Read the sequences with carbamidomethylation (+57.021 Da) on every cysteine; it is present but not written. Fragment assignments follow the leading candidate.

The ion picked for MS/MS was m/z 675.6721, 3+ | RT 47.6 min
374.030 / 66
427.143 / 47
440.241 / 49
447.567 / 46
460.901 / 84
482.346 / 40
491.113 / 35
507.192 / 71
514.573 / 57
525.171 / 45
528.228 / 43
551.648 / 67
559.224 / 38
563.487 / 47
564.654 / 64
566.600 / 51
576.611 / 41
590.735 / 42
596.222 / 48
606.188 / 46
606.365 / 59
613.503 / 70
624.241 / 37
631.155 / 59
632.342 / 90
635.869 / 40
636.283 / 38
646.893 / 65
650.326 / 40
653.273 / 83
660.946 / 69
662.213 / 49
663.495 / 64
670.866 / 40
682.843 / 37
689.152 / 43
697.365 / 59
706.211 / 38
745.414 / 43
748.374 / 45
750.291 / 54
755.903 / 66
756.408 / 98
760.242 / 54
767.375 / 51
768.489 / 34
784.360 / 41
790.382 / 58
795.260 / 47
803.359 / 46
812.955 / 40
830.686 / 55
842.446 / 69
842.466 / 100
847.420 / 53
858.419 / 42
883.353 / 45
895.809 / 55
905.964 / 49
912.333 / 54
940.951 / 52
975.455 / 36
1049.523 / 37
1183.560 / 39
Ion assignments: {"528.228": "b_10²⁺", "632.342": "y_5", "697.365": "b_13²⁺", "745.414": "y_6", "790.382": "b_15²⁺", "842.466": "y_7", "1183.560": "b_11"}
Putative IDs:
- SEDAIHTATEKPLGELWK	25%
- AEINLYLQREFEKDEK	15%

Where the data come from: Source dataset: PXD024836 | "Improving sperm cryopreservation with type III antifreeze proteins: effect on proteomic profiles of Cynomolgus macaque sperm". Sample conditions: organism: Macaca fascicularis; material: sperm. Cleavage enzyme: trypsin. Instrument | timsTOF Pro.